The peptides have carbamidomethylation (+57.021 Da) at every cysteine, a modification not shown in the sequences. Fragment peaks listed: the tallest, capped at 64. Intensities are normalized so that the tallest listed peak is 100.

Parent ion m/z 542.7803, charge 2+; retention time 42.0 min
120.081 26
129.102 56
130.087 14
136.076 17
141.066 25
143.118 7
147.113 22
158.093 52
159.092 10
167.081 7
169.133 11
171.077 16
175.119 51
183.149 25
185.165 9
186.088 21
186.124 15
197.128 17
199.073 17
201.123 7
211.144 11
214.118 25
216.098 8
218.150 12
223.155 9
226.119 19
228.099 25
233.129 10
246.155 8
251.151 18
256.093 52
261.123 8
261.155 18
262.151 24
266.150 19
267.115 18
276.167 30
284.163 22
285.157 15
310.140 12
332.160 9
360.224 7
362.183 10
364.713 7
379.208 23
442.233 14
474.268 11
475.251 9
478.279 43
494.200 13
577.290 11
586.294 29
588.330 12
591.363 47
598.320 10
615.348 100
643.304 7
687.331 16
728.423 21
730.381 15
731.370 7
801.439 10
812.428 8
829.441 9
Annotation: {"y1 +R": 175.119, "y3 +GF": 379.208, "y4 +V": 478.279, "y5 +L": 591.363, "y6 +H": 728.423, "y6++": 364.713, "b2 +[Delta:H(2)C(2)]-DG": 199.073, "b3 +G": 256.093, "b5 +TH": 494.200, "y1-NH3": 158.093, "y3-NH3": 362.183, "a2": 171.077, "a3": 228.099, "GGT internal": 216.098, "imm. F": 120.081}
Suggested sequence: [Delta:H(2)C(2)]-DGGTHLVGFR
Probability: 90%
Could also be: none in contention
Monoisotopic mass: 1083.5461 Da; Error: -0.1 ppm; Share of listed intensity explained: 33%; Bonds covered: 7 of 9; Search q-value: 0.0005; Observed mass: 1083.546 Da

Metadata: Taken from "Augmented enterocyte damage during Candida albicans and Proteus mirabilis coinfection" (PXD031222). The study's record names Candida albicans and Proteus mirabilis HI4320. Recorded for this sample: strain: HI4320; medium: KBM cell culture medium; treatment: none (unconditioned medium); time: 5 h. Proteolysis was carried out with trypsin. The experiment used Q Exactive HF as its mass spectrometer.